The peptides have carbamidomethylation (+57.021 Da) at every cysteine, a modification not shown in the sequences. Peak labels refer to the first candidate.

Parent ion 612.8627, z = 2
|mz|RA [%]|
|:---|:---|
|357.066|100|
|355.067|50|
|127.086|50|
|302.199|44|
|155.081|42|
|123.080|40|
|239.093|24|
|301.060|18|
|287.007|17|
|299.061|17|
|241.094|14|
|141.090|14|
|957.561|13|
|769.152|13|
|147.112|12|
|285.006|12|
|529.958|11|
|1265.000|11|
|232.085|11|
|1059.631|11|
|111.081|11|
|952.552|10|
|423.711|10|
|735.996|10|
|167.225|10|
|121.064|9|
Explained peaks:
- a2, 127.086
- b2, 155.081
- y8, 957.561
- y1, 147.112
Possible peptides:
  GPLDVEQLLLK (very likely)
Mods: none
Calculated monoisotopic mass: 1223.7125 Da
Precursor error: -1.4 ppm
Matched intensity: 20%
Bonds covered: 3 of 10
Stretches of unproven order: G1-P2, D4-L10

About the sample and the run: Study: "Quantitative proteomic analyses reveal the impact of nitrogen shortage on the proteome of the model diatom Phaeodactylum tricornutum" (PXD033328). Sample: Phaeodactylum tricornutum. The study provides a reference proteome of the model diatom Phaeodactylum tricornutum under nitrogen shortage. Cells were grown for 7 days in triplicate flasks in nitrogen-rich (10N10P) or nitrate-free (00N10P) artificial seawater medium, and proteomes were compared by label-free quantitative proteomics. Experimental condition: strain: Pt1 CCMP2561; material: cells; time: 7 days. Protease: trypsin. Peptides were fragmented with HCD and the spectra were recorded on Q Exactive HF.